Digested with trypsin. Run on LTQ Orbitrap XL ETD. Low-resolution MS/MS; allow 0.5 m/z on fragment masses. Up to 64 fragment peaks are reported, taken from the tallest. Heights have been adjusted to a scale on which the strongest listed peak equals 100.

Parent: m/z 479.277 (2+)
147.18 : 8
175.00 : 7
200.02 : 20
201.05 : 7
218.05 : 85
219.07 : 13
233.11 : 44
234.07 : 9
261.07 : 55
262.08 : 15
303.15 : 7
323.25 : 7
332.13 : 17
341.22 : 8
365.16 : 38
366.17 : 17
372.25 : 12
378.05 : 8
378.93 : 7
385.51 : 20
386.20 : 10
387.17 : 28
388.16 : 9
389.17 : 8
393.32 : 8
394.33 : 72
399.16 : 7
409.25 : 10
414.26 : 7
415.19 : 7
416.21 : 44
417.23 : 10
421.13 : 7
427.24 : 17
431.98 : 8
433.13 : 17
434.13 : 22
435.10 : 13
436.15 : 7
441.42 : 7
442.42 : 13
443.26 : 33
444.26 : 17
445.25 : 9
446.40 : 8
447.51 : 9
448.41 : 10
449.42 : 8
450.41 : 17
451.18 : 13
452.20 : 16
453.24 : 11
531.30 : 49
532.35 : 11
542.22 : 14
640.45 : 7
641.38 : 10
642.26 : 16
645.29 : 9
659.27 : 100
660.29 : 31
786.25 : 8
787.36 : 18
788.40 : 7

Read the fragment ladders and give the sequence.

The neutral mass calculated from the precursor m/z 479.277 and charge 2+ is 956.539 Da.

y series from the C-terminal end, starting value H2O + H+ (19.018):
y1 175.00: +155.98 = R
y2 303.15: +128.15 = K/Q
y3 416.21: +113.06 = L/I
y4 531.30: +115.09 = D
y5 659.27: +127.97 = K/Q
y6 787.36: +128.09 = K/Q
Remainder from the last y ion to MH+: 170.19 = maybe A + V, or G + L/I; order not shown

b ladder, read from the N-terminal end, beginning with a proton (1.007):
b? 427.24: +426.23 = a gap, not read here
b? 542.22: +114.98 = D
From the last b ion to the whole peptide (MH+ - H2O): 397.32 = a gap, not read here

Result: {170.19}(K/Q)(K/Q)DL(K/Q)R, incomplete where a mass is shown. Mass does not tell L from I, so L stands for either.

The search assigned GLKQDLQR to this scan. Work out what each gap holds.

170.19 Da is GL, whose residues add up to 170.106.
The peptide's calculated mass is 956.540 Da.

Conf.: near certain
Peak assignments:
m/z 175.00: y1
m/z 303.15: y2
m/z 416.21: y3
m/z 531.30: y4
m/z 659.27: y5
m/z 787.36: y6
m/z 394.33: y6++
m/z 427.24: b4
m/z 542.22: b5
m/z 642.26: y5-NH3
m/z 409.25: b4-H2O
m/z 417.23: y3 M+1
m/z 532.35: y4 M+1
m/z 660.29: y5 M+1
m/z 788.40: y6 M+1